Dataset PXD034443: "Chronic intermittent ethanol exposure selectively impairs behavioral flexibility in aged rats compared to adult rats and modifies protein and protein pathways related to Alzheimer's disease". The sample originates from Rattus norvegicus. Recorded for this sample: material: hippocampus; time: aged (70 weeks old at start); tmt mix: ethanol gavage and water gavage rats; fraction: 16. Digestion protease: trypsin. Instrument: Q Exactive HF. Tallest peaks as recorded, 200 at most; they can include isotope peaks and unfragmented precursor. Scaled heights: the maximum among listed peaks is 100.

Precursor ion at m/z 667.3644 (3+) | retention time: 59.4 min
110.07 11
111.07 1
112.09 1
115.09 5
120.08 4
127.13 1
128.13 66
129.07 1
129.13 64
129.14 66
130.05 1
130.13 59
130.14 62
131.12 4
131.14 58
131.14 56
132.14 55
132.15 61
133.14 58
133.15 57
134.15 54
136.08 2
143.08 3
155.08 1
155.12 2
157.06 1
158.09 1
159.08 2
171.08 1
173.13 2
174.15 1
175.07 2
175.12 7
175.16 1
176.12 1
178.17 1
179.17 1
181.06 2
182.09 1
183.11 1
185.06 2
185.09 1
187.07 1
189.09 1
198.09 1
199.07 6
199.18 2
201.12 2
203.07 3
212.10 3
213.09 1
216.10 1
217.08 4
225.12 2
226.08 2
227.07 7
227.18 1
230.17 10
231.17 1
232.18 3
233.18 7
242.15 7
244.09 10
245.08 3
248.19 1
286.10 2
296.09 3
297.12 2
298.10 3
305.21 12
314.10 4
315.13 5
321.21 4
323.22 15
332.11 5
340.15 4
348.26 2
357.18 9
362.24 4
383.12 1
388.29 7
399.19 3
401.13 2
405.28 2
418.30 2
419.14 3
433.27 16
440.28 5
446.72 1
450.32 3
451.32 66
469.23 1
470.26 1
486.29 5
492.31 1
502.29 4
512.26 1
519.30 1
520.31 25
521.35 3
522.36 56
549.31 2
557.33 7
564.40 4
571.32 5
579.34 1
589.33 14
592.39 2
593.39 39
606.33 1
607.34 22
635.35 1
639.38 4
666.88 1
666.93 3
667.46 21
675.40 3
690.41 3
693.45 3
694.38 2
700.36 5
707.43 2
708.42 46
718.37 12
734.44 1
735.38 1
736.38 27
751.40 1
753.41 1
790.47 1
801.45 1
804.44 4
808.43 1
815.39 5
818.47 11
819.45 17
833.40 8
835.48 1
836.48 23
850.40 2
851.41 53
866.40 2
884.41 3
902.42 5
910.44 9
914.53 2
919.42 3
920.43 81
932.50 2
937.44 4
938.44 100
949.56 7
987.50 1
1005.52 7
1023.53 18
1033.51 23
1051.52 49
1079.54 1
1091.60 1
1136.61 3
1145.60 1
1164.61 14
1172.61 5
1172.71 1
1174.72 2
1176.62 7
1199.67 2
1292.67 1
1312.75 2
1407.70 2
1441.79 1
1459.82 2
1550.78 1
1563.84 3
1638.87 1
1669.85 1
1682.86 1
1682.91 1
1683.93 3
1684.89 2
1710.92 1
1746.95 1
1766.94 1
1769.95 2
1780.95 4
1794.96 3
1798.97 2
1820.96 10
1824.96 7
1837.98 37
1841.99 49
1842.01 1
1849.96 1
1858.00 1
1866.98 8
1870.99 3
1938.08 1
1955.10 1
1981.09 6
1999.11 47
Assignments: 451.32 = y1 | 522.36 = y2 | 593.39 = y3 | 708.42 = y4 | 836.48 = y5 | 949.56 = y6 | 362.24 = b1 | 433.27 = b2 | 520.31 = b3 | 607.34 = b4 | 736.38 = b5 | 851.41 = b6 | 938.44 = b7 | 1051.52 = b8 | 1164.61 = b9 | 1292.67 = b10 | 1407.70 = b11 | 690.41 = y4-H2O | 818.47 = y5-H2O | 819.45 = y5-NH3 | 1550.78 = y12-NH3 | 502.29 = b3-H2O | 589.33 = b4-H2O | 718.37 = b5-H2O | 833.40 = b6-H2O | 920.43 = b7-H2O | 1033.51 = b8-H2O | 405.28 = a2 | 492.31 = a3 | 579.34 = a4 | 910.44 = a7 | 1023.53 = a8 | 1136.61 = a9 | 115.09 = internal-AA-CO | 143.08 = internal-AA | 157.06 = internal-SS-H2O | 159.08 = internal-AS | 173.13 = internal-SL-CO | 175.07 = internal-SS | 183.11 = internal-SL-H2O | 185.06 = internal-DS-H2O | 187.07 = internal-DA | 189.09 = internal-SE-CO | 199.07 = internal-SE-H2O | 199.18 = internal-LL-CO | 201.12 = internal-SL | 203.07 = internal-DS | 216.10 = internal-QD-CO | 217.08 = internal-SE | 227.07 = internal-ED-H2O | 227.18 = internal-LL | 242.15 = internal-LQ | 244.09 = internal-QD | 245.08 = internal-ED | 314.10 = internal-SED-H2O | 315.13 = internal-QDA | 332.11 = internal-SED | 357.18 = internal-LQD | 419.14 = internal-SSED | 470.26 = internal-LLQD | 305.21 = tag ion | 127.13 = reporter | 128.13 = reporter | 129.13 = reporter | 129.14 = reporter | 130.13 = reporter | 130.14 = reporter | 131.14 = reporter | 131.14 = reporter | 132.14 = reporter | 132.15 = reporter | 133.14 = reporter | 133.15 = reporter | 134.15 = reporter
Top candidate: [TMTpro]-GASSEDSLLQDAAK[TMTpro]
Match confidence: 99%
PTMs: a TMTpro tag on the N-terminus and a TMTpro tag on K14 | Molecular formula: C72[13C]14H144N18[15N]4O31 | Calculated monoisotopic mass: 1999.0719 Da | Share of listed intensity explained: 77% | Backbone bonds with an ion: 13 of 13 | Observed mass: 1999.071 Da